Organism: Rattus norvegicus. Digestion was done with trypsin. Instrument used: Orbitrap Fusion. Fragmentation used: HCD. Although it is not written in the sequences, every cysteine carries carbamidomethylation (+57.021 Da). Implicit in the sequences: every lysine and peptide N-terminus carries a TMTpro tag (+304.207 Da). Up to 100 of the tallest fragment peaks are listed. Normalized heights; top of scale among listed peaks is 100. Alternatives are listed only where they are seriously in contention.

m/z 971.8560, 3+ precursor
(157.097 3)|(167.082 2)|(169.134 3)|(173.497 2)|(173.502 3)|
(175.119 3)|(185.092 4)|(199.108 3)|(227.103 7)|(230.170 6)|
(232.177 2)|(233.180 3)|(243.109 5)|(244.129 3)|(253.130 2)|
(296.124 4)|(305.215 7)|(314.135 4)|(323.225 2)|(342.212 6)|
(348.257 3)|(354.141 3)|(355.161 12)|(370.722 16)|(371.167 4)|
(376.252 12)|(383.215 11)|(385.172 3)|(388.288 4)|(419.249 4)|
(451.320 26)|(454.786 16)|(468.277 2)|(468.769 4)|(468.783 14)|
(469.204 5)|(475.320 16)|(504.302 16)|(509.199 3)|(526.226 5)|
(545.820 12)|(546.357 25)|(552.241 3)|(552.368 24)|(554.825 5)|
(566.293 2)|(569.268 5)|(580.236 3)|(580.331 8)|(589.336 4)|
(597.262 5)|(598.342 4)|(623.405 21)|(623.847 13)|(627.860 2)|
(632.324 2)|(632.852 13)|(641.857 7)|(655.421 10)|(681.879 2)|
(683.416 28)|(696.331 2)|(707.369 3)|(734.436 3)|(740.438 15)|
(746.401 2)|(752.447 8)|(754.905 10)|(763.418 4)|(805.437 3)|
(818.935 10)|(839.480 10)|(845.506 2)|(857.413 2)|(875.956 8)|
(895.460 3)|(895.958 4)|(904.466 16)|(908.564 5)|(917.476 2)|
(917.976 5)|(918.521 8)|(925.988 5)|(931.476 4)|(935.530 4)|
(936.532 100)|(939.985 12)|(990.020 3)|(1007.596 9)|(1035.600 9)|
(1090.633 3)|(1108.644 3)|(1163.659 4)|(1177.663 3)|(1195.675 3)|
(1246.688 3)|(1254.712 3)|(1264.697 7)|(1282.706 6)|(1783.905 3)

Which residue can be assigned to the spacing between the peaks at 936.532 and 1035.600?
A difference of 99.068 is observed; it matches valine (V), residue mass 99.068.

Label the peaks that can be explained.
451.320 (y(1)), 552.368 (y(2)), 623.405 (y(3)), 752.447 (y(4)), 839.480 (y(5)), 936.532 (y(6)), 468.769 (y(6)^2+), 1035.600 (y(7)), 1163.659 (y(9)), 376.252 (b(1)), 475.320 (b(2)), 546.357 (b(3)), 683.416 (b(4)), 342.212 (b(4)^2+), 740.438 (b(5)), 370.722 (b(5)^2+), 419.249 (b(6)^2+), 468.783 (b(7)^2+), 1007.596 (b(8)), 504.302 (b(8)^2+), 1108.644 (b(9)), 554.825 (b(9)^2+), 1195.675 (b(10)), 598.342 (b(10)^2+), 1282.706 (b(11)), 641.857 (b(11)^2+), 754.905 (b(13)^2+), 818.935 (b(14)^2+), 875.956 (b(15)^2+), 904.466 (b(16)^2+), 939.985 (b(17)^2+), 734.436 (y(4)-H2O), 918.521 (y(6)-H2O), 1090.633 (b(9)-H2O), 545.820 (b(9)-H2O^2+), 1177.663 (b(10)-H2O), 589.336 (b(10)-H2O^2+), 1264.697 (b(11)-H2O), 632.852 (b(11)-H2O^2+), 895.460 (b(16)-H2O^2+), 895.958 (b(16)-NH3^2+), 931.476 (b(17)-NH3^2+), 348.257 (a(1)), 655.421 (a(4)), 1254.712 (a(11)), 157.097 (int. SP-CO), 167.082 (int. SP-H2O), 185.092 (int. SP), 199.108 (int. PE-CO), 227.103 (int. PE), 243.109 (int. QN), 296.124 (int. SPE-H2O), 314.135 (int. SPE), 355.161 (int. PEQ), 371.167 (int. QNGA), 385.172 (int. PSEA), 469.204 (int. PEQN), 526.226 (int. PEQNG), 597.262 (int. PEQNGA), 305.215 (tag ion)

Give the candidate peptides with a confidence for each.
AVAHGPVATSSPEQNGAVPSEATK (confidence 99%)

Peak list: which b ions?
b1, b2, b3, b4, b5, b6, b7, b8, b9, b10, b11, b13, b14, b15, b16 and b17.